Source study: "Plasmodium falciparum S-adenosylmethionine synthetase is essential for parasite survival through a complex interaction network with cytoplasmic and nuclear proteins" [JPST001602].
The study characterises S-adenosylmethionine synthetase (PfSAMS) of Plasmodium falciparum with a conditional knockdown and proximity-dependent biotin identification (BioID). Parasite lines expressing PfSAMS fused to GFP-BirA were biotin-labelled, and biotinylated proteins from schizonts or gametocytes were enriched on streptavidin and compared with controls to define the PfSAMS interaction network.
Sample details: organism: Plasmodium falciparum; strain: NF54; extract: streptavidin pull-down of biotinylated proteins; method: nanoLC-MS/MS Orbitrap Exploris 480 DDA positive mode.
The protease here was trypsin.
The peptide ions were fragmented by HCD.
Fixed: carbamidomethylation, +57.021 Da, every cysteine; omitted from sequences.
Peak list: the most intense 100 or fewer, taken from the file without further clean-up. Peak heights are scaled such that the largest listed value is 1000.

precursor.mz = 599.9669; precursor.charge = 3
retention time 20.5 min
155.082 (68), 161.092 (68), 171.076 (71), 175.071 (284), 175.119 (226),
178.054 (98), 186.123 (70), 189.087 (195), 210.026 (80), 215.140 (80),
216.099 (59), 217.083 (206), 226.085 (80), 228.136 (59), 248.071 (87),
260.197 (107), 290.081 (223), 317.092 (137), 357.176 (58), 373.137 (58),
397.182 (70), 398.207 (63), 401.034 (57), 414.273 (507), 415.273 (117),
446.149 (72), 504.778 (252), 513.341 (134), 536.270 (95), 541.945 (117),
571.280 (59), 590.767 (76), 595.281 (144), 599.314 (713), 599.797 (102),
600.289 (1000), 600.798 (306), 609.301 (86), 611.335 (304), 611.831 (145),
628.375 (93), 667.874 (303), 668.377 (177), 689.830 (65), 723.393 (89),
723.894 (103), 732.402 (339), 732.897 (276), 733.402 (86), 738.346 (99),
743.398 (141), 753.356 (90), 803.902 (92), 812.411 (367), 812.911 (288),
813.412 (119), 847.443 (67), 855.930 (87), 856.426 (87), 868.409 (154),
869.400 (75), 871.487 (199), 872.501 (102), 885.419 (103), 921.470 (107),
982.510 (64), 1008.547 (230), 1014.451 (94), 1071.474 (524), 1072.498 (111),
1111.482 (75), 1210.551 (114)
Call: SSCEINVHKDDVPGIK - near certain, 99%
Formula: C75H124N22O27S
Precursor error: +3.4 ppm
Explained intensity: 49%
Bond coverage: 12 of 15
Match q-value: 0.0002
Order taken from the database: N6-V7, P13-G14, I15-K16
Annotated peaks: 155.082 -> int PG; 175.071 -> b2; 228.136 -> int IN; 248.071 -> int SC; 260.197 -> y2; 290.081 -> int CE; 317.092 -> b3-H2O; 357.176 -> int EIN; 414.273 -> y4; 415.273 -> y4+i; 504.778 -> y9²⁺; 513.341 -> y5; 541.945 -> y14³⁺; 611.335 -> y11²⁺; 611.831 -> y11²⁺+i; 628.375 -> y6; 667.874 -> y12²⁺; 668.377 -> y12²⁺+i; 723.393 -> y13-H2O²⁺; 723.894 -> y13-NH3²⁺; 732.402 -> y13²⁺; 732.897 -> y13²⁺+i; 733.402 -> y13²⁺+2i; 743.398 -> y7; 803.902 -> y14-NH3²⁺; 812.411 -> y14²⁺; 812.911 -> y14²⁺+i; 813.412 -> y14²⁺+2i; 855.930 -> y15²⁺; 856.426 -> y15²⁺+i; 871.487 -> y8; 1008.547 -> y9
Another precursor seems to contribute: KGEFETGFER [z=2] - 175.119 -> y1; 186.123 -> b2; 609.301 -> y5; 738.346 -> y6; 1014.451 -> y8; 1071.474 -> y9